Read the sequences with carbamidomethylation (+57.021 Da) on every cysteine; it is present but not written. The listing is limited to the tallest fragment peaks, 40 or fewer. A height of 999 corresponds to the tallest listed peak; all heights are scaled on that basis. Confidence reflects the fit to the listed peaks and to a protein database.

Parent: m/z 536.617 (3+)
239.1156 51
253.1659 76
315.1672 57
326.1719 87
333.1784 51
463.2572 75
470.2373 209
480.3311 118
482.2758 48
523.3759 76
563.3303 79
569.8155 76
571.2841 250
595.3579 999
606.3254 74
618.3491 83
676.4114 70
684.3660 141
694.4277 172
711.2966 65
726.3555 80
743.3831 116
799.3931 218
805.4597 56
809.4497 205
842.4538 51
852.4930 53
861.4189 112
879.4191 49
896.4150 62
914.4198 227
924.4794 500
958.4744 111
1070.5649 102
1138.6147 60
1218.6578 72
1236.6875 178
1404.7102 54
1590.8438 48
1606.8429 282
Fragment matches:
  333.1784 y3 +EGK
  470.2373 y4 +H
  571.2841 y5 +T
  684.3660 y6 +L
  799.3931 y7 +D
  914.4198 y8 +D
  480.3311 b4
  595.3579 b5 +D
  694.4277 b6 +V
  809.4497 b7 +D
  924.4794 b8 +D
  1138.6147 b10 +LT
  569.8155 b10²⁺
  1404.7102 b12 +HE
  315.1672 y3-H2O
  896.4150 y8-H2O
  253.1659 b2-NH3
  676.4114 b6-H2O
  239.1156 int TH
  326.1719 int PLD
  482.2758 int RPLD
Best hit: IRPLDVDDLTHEGK
P(correct): 0.65
Alternatives: LRPLDVDDLTHEGK, probability 0.35
I/L variants: identical fragment masses.

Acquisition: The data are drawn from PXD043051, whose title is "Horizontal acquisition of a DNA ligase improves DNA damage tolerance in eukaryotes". The sample analysed here came from Adineta vaga. Conditions of this sample: material: whole animal soluble protein extract. The protein sample was treated with trypsin for digestion. Tandem mass spectra were obtained on timsTOF Pro.